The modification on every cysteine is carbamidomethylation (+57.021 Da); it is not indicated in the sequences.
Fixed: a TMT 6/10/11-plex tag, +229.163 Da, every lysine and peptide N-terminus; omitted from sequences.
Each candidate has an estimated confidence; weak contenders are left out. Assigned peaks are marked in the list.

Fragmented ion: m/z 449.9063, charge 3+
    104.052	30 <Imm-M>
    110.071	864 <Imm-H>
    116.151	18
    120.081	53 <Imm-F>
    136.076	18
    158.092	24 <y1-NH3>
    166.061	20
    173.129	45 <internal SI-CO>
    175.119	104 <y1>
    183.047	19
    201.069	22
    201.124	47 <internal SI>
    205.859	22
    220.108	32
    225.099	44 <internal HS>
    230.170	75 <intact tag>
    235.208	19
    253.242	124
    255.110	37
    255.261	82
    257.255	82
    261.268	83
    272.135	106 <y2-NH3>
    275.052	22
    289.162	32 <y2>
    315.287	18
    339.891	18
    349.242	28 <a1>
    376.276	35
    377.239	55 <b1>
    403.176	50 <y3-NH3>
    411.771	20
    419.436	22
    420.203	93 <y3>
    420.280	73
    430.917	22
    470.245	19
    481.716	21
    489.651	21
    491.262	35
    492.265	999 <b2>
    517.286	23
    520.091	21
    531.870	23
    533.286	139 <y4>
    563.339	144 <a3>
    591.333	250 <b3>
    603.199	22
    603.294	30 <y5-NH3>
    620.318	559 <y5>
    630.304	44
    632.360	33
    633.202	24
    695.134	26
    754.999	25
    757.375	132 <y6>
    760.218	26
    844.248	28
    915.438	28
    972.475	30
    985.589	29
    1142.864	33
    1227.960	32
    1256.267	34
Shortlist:
* FDVHSIMNR, 99%
Modifications: only the fixed ones; Elemental formula: C56[13C]4H95N16[15N]O16S; Theoretical neutral mass: 1346.6968 Da; Error: +0.2 ppm; Bonds covered: 8 of 8; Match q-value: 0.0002; Measured neutral mass: 1346.697 Da

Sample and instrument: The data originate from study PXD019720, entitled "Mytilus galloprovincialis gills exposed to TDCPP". Source organism: Mytilus galloprovincialis. Sample conditions: run type: fraction series; material: gills; mixed conditions: control, solvent control (acetone) and TDCPP 10 µg/L at 7 and 28 days; extract: high pH reversed-phase peptide fraction; fraction: fraction 7. The digesting enzyme was trypsin. Spectrometer: LTQ Orbitrap Elite.